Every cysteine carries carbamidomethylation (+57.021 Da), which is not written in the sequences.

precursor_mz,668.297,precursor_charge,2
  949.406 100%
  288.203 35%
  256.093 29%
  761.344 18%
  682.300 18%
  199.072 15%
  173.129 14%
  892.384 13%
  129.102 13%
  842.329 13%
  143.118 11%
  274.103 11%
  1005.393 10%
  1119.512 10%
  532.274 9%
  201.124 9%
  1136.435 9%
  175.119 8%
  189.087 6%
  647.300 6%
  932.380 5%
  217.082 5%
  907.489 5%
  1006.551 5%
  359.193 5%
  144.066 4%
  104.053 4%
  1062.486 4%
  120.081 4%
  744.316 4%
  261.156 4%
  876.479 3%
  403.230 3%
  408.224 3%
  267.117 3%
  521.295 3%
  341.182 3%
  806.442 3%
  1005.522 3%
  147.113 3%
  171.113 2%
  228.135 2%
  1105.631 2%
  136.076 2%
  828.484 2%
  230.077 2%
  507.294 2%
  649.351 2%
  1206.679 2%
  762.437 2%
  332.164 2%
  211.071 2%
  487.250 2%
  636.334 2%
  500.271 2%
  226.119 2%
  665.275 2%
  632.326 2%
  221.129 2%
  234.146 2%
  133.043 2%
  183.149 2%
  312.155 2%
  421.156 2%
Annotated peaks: 175.119 -> y1 +R, 288.203 -> y2 +I, 403.230 -> y3 +D, 532.274 -> y4 +E, 647.300 -> y5 +D, 761.344 -> y6 +N, 892.384 -> y7 +M, 949.406 -> y8 +G, 1062.486 -> y9 +I, 1119.512 -> y10 +G, 217.082 -> b2 +DT, 274.103 -> b3 +G, 744.316 -> y6-NH3, 932.380 -> y8-NH3, 199.072 -> b2-H2O, 256.093 -> b3-H2O, 189.087 -> a2, 143.118 -> int. GI-CO, 171.113 -> int. GI, 228.135 -> int. GIG, 230.077 -> int. ND, 104.053 -> M immonium
Matches:
  DTGIGMNDEDIR (prob. 99%)
Calculated mass: 1334.5772 Da
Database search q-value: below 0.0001
Protein: Chaperone protein HtpG (htpG, A0AAE6M825)
Looks chimeric with: SIMYCPYCSR [z=2] - 201.124 -> b2, 332.164 -> b3, 682.300 -> y5, 842.329 -> y6, 1005.393 -> y7, 1136.435 -> y8

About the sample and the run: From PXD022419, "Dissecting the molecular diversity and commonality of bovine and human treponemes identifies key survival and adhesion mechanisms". The sample: organism: Treponema phagedenis; material: cell pellet. Proteins were proteolysed with trypsin. The experiment used Q Exactive as its mass spectrometer.